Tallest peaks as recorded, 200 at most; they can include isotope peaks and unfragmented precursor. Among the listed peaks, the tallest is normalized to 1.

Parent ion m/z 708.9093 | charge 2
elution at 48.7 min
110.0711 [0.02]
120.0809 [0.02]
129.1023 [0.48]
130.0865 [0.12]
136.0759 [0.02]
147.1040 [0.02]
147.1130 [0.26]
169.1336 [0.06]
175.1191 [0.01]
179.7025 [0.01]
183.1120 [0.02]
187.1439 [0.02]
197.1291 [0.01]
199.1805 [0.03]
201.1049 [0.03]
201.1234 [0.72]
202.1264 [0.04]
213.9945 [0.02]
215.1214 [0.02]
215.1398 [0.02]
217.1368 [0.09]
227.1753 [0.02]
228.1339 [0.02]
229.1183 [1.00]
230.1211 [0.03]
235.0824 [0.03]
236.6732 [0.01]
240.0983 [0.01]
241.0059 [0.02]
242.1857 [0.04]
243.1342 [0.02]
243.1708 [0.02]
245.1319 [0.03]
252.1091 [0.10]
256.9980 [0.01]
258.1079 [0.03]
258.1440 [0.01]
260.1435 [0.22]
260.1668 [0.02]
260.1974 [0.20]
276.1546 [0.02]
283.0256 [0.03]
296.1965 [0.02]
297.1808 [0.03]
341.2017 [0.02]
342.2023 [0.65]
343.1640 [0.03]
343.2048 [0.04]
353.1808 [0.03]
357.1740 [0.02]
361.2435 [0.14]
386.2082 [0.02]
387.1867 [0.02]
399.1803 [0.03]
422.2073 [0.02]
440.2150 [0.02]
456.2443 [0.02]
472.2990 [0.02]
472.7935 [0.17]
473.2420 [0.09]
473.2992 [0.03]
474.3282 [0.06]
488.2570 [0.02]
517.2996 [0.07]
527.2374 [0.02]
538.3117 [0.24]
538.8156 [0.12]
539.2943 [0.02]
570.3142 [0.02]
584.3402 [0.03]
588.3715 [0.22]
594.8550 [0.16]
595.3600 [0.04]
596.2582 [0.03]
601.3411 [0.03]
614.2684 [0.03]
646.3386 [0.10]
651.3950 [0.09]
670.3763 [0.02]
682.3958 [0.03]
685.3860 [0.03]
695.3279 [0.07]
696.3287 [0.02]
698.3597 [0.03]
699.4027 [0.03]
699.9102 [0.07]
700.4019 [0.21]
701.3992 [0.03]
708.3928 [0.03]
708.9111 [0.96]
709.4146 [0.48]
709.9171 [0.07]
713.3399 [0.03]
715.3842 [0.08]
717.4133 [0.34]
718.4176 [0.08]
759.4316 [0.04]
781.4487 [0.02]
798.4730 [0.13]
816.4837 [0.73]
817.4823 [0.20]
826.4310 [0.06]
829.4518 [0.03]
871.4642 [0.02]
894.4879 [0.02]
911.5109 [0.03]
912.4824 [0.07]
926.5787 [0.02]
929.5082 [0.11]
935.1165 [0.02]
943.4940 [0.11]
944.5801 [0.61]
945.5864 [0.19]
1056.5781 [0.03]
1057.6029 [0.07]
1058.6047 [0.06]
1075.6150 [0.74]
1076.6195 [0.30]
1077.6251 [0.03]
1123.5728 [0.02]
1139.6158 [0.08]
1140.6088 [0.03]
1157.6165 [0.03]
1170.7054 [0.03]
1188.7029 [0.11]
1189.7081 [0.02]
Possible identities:
1. DLIMKVENLTLK 99%
Modifications: none
Chemical formula: C63H113N15O19S
Calculated monoisotopic mass: 1415.8058 Da
Precursor mass error: -1.2 ppm
Bonds covered: 11 of 11
Source protein: Transcription initiation factor TFIID subunit 7-like (TAF7L, Q5H9L4)
Location: 417-428
Taxon: Homo sapiens
Precursor neutral mass: 1415.804 Da
Order not fixed by the main ion series: none
Explained peaks: {"129.1023": "y(1)-H2O", "130.0865": "y(1)-NH3", "147.1130": "y(1)", "187.1439": "internal LT-CO", "197.1291": "internal LT-H2O", "199.1805": "internal LI-CO", "201.1234": "a(2)", "202.1264": "a(2) isotope", "215.1398": "internal LT", "217.1368": "internal IM-CO", "227.1753": "internal LI", "228.1339": "internal NL", "229.1183": "b(2)", "230.1211": "b(2) isotope", "242.1857": "y(2)-H2O", "243.1708": "y(2)-NH3", "245.1319": "internal IM", "260.1435": "internal MK", "260.1974": "y(2)", "342.2023": "b(3)", "343.1640": "internal VEN", "343.2048": "b(3) isotope", "357.1740": "internal ENL", "361.2435": "y(3)", "456.2443": "internal VENL", "472.2990": "internal IMKV", "472.7935": "y(8)(2+)", "473.2420": "b(4)", "473.2992": "y(8)(2+) isotope", "474.3282": "y(4)", "488.2570": "internal MKVE", "538.3117": "y(9)(2+)", "538.8156": "y(9)(2+) isotope", "570.3142": "b(10)-H2O(2+)", "588.3715": "y(5)", "594.8550": "y(10)(2+)", "595.3600": "y(10)(2+) isotope", "601.3411": "b(5)", "651.3950": "y(11)(2+)", "682.3958": "b(6)-H2O", "699.4027": "y(6)-H2O", "699.9102": "p-H2O(2+)", "700.4019": "b(6)", "701.3992": "b(6) isotope", "708.9111": "p(2+)", "709.4146": "p(2+) isotope", "709.9171": "p(2+) 2nd isotope", "717.4133": "y(6)", "718.4176": "y(6) isotope", "798.4730": "y(7)-H2O", "816.4837": "y(7)", "817.4823": "y(7) isotope", "829.4518": "b(7)", "926.5787": "y(8)-H2O", "943.4940": "b(8)", "944.5801": "y(8)", "945.5864": "y(8) isotope", "1056.5781": "b(9)", "1057.6029": "y(9)-H2O", "1058.6047": "y(9)-H2O isotope", "1075.6150": "y(9)", "1076.6195": "y(9) isotope", "1077.6251": "y(9) 2nd isotope", "1139.6158": "b(10)-H2O", "1157.6165": "b(10)", "1170.7054": "y(10)-H2O", "1188.7029": "y(10)", "1189.7081": "y(10) isotope"}

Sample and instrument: The sample material stems from Homo sapiens. The protease used was trypsin. Fragmented by HCD.